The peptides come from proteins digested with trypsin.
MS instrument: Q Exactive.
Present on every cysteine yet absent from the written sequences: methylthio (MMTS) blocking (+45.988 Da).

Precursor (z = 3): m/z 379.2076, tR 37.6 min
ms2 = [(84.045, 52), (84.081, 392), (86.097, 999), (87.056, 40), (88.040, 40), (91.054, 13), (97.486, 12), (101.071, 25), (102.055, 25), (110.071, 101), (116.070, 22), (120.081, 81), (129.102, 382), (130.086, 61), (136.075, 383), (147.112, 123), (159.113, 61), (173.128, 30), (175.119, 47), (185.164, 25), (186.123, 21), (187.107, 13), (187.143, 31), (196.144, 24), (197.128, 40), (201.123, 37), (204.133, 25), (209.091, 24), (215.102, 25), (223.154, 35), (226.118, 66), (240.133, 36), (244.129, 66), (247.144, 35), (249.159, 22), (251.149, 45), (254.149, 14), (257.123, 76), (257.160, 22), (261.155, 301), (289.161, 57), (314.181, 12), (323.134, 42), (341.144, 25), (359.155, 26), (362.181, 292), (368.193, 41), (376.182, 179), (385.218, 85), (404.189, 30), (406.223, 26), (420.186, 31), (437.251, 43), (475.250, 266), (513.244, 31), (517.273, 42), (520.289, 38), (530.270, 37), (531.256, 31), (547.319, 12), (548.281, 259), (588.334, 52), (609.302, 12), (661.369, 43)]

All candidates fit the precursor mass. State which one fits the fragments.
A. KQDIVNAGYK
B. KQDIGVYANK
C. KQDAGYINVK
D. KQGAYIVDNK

Option: D; peptide: KQGAYIVDNK. b and y ions matched to peaks: 3 for A, 3 for B, 2 for C and 10 for D.

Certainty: firm
Peaks accounted for: 147.112 y1; 261.155 y2; 376.182 y3; 475.250 y4; 588.334 y5; 257.160 b2; 314.181 b3; 385.218 b4; 548.281 b5; 661.369 b6; 129.102 y1-H2O; 130.086 y1-NH3; 244.129 y2-NH3; 359.155 y3-NH3; 240.133 b2-NH3; 120.081 b2-H2O++; 368.193 b4-NH3; 530.270 b5-H2O; 531.256 b5-NH3; 520.289 a5; 187.107 int. VD-CO; 215.102 int. VD; 257.123 int. QGA; 420.186 int. QGAY; 84.045 immonium Q-NH3; 84.081 immonium K-NH3; 86.097 immonium L/I; 87.056 immonium N; 88.040 immonium D; 101.071 immonium Q; 136.075 immonium Y